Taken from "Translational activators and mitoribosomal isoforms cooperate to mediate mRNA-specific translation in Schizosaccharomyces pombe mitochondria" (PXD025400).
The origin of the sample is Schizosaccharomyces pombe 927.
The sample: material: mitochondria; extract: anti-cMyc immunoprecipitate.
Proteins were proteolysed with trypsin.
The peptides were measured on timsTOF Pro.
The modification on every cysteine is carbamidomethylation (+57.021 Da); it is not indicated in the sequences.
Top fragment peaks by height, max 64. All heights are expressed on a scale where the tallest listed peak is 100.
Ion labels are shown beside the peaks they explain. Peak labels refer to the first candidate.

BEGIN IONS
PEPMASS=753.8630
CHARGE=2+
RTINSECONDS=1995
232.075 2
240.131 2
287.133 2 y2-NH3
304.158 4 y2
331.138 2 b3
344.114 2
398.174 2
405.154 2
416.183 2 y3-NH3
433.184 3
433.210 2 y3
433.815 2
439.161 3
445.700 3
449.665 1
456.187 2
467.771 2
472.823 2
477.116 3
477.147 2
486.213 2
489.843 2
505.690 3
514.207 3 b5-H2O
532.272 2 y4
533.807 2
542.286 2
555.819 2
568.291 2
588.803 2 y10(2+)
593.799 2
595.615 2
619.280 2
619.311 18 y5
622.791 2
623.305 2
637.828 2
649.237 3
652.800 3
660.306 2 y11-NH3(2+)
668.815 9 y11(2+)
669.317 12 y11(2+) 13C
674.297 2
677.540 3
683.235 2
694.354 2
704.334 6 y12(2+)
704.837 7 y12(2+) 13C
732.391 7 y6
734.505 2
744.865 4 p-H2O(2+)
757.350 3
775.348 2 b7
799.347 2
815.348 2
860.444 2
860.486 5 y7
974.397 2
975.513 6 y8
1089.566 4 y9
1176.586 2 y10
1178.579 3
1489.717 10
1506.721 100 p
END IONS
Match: VACSNDKLSVEER
Assignment confidence: secure
PTMs: only the fixed ones | Chemical formula: C60H103N19O24S | Precursor error: -2.0 ppm | Bond coverage: 11 of 12 | Species: Schizosaccharomyces pombe | Measured neutral mass: 1505.711 Da